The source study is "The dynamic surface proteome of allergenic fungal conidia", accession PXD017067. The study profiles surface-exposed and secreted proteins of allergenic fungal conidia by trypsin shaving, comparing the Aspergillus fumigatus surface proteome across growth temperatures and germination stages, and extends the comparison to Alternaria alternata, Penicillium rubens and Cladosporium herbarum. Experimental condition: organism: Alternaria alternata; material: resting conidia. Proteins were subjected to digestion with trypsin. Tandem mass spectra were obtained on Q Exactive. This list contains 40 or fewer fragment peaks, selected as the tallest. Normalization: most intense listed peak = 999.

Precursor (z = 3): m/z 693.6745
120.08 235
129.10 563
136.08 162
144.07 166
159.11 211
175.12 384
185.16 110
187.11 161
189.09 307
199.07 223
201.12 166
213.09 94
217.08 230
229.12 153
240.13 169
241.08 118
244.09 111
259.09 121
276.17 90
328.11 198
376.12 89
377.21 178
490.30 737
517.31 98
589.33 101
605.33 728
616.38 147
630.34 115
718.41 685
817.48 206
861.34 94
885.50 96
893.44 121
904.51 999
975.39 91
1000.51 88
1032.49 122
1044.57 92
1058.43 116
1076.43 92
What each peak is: 175.12 = y1; 276.17 = y2; 377.21 = y3; 490.30 = y4; 605.33 = y5; 718.41 = y6; 817.48 = y7; 904.51 = y8; 217.08 = b2; 861.34 = b7; 975.39 = b8; 1076.43 = b9; 199.07 = b2-H2O; 328.11 = b3-H2O; 1058.43 = b9-H2O; 189.09 = a2; 159.11 = internal VS-CO; 187.11 = internal VS; 201.12 = internal TV; 229.12 = internal ID; 241.08 = internal EE-H2O; 244.09 = internal EN; 259.09 = internal EE
Candidate sequences:
1. DTEEEKENTVSVIDITTR	99%
Mods: none; Precursor mass error: +0.1 ppm; Intensity explained: 71%; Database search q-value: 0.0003; Measured neutral mass: 2078.002 Da; Residues whose order the peaks leave open: D1-T2, E3-E7